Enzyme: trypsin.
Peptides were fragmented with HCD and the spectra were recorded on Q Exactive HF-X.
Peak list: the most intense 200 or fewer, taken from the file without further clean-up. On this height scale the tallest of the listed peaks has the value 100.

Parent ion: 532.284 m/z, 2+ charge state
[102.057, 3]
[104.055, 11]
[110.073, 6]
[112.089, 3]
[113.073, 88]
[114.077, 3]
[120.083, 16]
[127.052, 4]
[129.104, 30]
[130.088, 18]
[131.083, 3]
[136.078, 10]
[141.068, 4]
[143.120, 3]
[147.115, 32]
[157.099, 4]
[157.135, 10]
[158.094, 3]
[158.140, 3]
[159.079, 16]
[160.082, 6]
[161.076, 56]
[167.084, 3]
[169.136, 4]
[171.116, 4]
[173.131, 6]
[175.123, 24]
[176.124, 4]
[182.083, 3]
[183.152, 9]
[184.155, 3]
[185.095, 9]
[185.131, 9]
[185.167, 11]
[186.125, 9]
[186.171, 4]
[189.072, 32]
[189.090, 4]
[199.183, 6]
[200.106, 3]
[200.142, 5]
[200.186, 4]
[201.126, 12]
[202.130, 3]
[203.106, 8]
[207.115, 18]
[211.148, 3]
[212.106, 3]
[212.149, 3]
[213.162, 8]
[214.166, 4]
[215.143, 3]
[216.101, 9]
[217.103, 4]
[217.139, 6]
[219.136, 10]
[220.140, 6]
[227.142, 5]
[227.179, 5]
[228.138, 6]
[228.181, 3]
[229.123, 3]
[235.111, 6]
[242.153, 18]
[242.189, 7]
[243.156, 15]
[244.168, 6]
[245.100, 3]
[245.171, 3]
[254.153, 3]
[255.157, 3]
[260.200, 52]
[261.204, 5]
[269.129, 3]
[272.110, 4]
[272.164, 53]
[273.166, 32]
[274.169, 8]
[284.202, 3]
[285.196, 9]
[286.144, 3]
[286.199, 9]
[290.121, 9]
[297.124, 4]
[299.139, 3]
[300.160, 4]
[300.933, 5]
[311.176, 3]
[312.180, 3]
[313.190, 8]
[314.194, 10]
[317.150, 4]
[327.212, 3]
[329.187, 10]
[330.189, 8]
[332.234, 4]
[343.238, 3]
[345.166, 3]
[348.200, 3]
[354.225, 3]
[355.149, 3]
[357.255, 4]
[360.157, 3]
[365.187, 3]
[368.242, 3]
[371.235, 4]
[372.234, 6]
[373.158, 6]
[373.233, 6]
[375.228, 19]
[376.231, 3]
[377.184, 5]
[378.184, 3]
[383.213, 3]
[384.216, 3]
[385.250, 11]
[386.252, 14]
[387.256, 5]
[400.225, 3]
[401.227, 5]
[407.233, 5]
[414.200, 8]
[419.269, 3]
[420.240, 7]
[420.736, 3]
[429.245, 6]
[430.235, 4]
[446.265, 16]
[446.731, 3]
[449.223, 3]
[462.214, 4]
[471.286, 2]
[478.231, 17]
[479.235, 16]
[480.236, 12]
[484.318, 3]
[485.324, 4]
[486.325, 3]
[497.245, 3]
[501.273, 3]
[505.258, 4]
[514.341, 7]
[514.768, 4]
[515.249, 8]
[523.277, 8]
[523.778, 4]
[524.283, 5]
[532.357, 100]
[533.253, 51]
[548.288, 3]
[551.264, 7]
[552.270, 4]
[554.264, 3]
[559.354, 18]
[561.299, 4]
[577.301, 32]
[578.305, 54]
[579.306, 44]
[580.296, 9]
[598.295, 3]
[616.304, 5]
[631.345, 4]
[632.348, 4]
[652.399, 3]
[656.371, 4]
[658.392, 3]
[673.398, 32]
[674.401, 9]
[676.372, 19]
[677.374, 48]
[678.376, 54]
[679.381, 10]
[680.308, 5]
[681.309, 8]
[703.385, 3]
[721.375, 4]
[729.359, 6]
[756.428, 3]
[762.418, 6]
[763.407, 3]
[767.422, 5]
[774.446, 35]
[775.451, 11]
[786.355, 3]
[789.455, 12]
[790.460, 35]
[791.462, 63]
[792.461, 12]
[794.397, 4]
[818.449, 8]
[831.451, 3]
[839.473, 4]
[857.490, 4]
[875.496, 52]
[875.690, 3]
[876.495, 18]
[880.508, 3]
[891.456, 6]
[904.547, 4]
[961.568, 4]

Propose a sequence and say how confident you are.
GMTTNLADLK, 99%

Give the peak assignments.
m/z 104.055: M immonium
m/z 129.104: y1-H2O
m/z 130.088: y1-NH3
m/z 147.115: y1
m/z 161.076: a2
m/z 189.072: b2
m/z 242.189: y2-H2O
m/z 260.200: y2
m/z 261.204: y2+i
m/z 272.110: b3-H2O
m/z 290.121: b3
m/z 299.139: internal-TTN-H2O
m/z 300.160: internal-LAD
m/z 311.176: internal-TNL-H2O
m/z 317.150: internal-TTN
m/z 329.187: internal-TNL
m/z 373.158: b4-H2O
m/z 375.228: y3
m/z 376.231: y3+i
m/z 400.225: internal-TNLA
m/z 429.245: y8-H2O(2+)
m/z 430.235: internal-TTNL
m/z 446.265: y4
m/z 523.277: precursor-H2O(2+)
m/z 523.778: precursor-H2O(2+)+i
m/z 524.283: precursor-H2O(2+)+2i
m/z 559.354: y5
m/z 656.371: y6-NH3
m/z 673.398: y6
m/z 674.401: y6+i
m/z 756.428: y7-H2O
m/z 774.446: y7
m/z 775.451: y7+i
m/z 786.355: b8-H2O
m/z 857.490: y8-H2O
m/z 875.496: y8
m/z 876.495: y8+i
Probable second peptide in the scan: TGILVVTSDR (2+, m/z 530.81): b2 159.079, y1 175.123, b3 272.164, y3 377.184, b4 385.250, y4 478.231, b5 484.318, y5 577.301, y6 676.372, y7 789.455